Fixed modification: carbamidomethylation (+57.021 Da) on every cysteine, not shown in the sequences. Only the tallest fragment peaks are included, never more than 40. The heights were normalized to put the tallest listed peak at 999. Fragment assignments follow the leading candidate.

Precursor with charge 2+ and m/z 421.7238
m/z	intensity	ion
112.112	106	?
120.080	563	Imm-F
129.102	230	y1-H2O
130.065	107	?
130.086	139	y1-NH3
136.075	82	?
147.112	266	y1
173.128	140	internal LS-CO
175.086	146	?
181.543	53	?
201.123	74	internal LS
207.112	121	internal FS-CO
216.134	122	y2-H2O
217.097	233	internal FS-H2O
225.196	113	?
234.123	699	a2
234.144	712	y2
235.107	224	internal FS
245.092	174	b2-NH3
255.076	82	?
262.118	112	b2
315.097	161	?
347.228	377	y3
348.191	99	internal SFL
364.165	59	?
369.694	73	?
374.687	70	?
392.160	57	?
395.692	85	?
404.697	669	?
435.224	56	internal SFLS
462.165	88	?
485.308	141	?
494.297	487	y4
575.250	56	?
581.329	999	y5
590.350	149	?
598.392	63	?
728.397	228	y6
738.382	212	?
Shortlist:
1. NFSFLSK (confident, 99%)
PTMs: none | Molecular formula: C40H59N9O11 | Theoretical neutral mass: 841.4334 Da | Precursor mass error: -0.4 ppm | Explained intensity: 70% | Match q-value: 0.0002 | Order not shown by the fragments: none

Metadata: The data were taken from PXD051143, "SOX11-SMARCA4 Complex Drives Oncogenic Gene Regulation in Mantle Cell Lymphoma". Derived from Homo sapiens. The sample: strain: JVM2; material: nuclear protein extract; genotype: BioID2-SOX11 fusion; treatment: doxycycline 0.1 ug/mL and biotin 50 uM; time: 24 h; extract: streptavidin pull-down of biotinylated proteins. Proteins were proteolysed with trypsin. Fragment spectra were generated by HCD and measured on Orbitrap Fusion Lumos.